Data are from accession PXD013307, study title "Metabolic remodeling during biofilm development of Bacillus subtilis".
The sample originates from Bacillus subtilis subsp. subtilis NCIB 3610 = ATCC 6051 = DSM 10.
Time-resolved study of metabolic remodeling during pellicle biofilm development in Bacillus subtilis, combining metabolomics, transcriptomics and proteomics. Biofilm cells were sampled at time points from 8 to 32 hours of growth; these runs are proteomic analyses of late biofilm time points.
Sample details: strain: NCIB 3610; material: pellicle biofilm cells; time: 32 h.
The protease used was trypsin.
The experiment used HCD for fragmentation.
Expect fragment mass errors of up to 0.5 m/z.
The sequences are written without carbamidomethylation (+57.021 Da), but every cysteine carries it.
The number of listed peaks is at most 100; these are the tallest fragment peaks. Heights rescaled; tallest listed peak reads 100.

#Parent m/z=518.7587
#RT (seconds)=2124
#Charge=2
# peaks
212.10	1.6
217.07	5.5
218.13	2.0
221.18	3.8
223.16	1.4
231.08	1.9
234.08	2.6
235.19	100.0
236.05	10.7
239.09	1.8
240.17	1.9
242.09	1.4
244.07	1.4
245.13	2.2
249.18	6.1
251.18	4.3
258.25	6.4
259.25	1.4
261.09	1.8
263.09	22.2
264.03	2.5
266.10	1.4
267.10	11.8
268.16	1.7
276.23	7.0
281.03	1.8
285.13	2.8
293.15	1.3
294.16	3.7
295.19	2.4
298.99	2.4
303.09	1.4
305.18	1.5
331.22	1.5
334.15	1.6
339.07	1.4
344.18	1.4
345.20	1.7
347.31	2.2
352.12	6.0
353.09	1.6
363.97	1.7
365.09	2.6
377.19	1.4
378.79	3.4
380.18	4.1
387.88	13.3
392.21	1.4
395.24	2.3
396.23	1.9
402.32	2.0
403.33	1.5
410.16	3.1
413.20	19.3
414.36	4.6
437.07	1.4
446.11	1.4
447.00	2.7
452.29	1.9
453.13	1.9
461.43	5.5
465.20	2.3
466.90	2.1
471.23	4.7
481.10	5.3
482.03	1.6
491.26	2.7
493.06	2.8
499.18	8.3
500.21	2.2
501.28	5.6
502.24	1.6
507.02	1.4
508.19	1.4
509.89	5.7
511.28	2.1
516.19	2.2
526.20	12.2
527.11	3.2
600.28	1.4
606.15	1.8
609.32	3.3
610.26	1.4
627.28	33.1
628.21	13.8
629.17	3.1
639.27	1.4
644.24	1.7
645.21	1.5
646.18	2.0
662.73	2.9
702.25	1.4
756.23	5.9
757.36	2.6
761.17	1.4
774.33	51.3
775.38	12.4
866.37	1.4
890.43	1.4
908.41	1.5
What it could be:
#1 DFFTLHEK: 99%
Formula: C49H69N11O14
Error: +0.3 ppm
Cleavages seen: 5 of 7
Stretches of unproven order: D1-F2, E7-K8
Fragment matches: a2 235.19, b2-H2O 245.13, b2 263.09, y2 276.23, y6²⁺ 387.88, y3-H2O 395.24, b3 410.16, y3 413.20, y3 M+1 414.36, b4 511.28, y4 526.20, y4 M+1 527.11, y5-H2O 609.32, y5 627.28, y5 M+1 628.21, y6 774.33, y6 M+1 775.38